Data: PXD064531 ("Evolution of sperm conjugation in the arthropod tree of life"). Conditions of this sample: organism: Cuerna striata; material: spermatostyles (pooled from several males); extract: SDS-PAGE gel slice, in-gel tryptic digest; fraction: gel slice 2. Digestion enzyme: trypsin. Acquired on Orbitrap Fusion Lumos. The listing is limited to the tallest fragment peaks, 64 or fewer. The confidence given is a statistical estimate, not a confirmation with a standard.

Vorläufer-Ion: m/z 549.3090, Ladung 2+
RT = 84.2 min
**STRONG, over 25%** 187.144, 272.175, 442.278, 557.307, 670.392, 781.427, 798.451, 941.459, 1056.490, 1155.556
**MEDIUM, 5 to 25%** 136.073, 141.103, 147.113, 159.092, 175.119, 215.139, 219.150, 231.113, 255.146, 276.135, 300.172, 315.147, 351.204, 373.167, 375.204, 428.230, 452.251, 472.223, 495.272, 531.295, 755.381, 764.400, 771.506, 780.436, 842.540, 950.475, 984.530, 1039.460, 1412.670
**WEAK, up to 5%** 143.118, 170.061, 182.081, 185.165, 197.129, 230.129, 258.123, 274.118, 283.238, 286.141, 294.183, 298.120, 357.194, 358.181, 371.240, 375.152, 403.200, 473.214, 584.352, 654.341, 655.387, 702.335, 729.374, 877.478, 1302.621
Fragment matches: 159.092 (Imm-W), 175.119 (y1), 255.146 (y2-NH3), 272.175 (y2), 286.141 (LDG internal), 300.172 (b2), 315.147 (WQ internal), 428.230 (b3), 442.278 (y4), 557.307 (y5), 670.392 (y6), 780.436 (y7-H2O), 781.427 (y7-NH3), 798.451 (y7), 984.530 (y8)
Call: IWQLDGLPR (secure, 99%)
Elemental formula: C51H80N14O13
Matched intensity: 43%
Cleavages seen: 7 of 8
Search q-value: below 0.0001
Source protein: Dynein heavy chain coiled coil stalk domain-containing protein (g.11571, A0A1B6EVF2)
Observed mass: 1096.603 Da
Residues the ladder does not order: G6-L7
Further peaks fit a co-eluting peptide: VLADHIDLIANVPVR/3 at m/z 548.99, with 371.240 (y3), 584.352 (y5), 655.387 (y6), 764.400 (b7), 877.478 (b8)